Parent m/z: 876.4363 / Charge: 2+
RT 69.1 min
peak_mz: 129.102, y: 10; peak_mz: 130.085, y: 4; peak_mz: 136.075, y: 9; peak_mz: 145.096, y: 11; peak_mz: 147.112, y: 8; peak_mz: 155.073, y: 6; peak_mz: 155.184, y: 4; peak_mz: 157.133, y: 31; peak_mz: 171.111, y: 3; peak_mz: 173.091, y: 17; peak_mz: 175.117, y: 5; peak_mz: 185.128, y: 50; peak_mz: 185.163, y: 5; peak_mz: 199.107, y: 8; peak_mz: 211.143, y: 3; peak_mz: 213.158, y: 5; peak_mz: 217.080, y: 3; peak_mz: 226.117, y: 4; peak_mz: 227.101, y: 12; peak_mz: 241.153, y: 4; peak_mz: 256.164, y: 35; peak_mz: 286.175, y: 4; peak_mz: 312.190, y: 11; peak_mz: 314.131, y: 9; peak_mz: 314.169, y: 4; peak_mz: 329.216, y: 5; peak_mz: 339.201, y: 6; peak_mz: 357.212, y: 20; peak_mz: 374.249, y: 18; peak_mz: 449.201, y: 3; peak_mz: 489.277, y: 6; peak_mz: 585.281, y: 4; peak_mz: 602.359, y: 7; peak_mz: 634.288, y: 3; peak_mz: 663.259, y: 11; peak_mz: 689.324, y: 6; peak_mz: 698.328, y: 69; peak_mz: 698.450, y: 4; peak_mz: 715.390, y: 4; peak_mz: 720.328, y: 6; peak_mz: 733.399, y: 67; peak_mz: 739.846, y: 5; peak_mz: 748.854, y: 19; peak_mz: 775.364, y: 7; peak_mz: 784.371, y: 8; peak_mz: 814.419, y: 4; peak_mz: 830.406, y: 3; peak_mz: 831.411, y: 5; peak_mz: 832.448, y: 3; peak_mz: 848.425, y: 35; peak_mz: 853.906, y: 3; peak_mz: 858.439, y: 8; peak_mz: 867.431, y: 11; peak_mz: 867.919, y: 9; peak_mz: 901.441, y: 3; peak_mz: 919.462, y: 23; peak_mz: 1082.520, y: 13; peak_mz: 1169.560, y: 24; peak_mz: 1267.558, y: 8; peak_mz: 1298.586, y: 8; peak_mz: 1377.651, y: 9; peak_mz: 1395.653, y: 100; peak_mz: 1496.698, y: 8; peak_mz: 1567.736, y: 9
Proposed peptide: AIATPESYADMLDRAK (50%); AIATPESYADMIDRAK (50%)
Fragment ions, taking the likeliest candidate: 1395.653 -> y12+, 698.328 -> y12++, 733.399 -> y6+, 185.128 -> b2+, 256.164 -> b3+, 848.425 -> y7+, 157.133 -> a2+, 1169.560 -> y10+, 919.462 -> y8+, 357.212 -> b4+, 748.854 -> y13++, 374.249 -> y3+, 173.091 -> internal AT, 1082.520 -> y9+, 227.101 -> internal PE, 145.096 -> internal AT-CO, 663.259 -> internal PESYAD, 867.431 -> precursor-H2O++, 129.102 -> y1-H2O+, 867.919 -> precursor-NH3++, 136.075 -> imm Y, 314.131 -> internal PES, 1377.651 -> y12-H2O+, 1567.736 -> y14+, 784.371 -> y14++, 199.107 -> internal TP, 147.112 -> y1+, 1496.698 -> y13+, 775.364 -> y14-H2O++, 602.359 -> y5+, 689.324 -> y12-H2O++, 339.201 -> b4-H2O+, 489.277 -> y4+, 329.216 -> a4+, 739.846 -> y13-H2O++, 715.390 -> y6-H2O+, 286.175 -> internal IAT, 130.085 -> y1-NH3+, 585.281 -> y10++, 217.080 -> internal ES, 171.111 -> internal TP-CO

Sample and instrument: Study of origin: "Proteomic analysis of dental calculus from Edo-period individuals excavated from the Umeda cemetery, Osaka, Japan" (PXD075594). Palaeoproteomic analysis of dental calculus from premodern commoners buried in an urban cemetery, used to identify dietary proteins and assess the accessibility of food items. Calculus from each individual was extracted separately, and EDTA and pellet fractions were analysed by LC-MS/MS alongside bone collagen stable isotope analysis. Conditions of this sample: organism: Homo sapiens; material: dental calculus (archaeological). The peptides result from digestion with trypsin. Instrument and fragmentation method: Q Exactive Plus, HCD.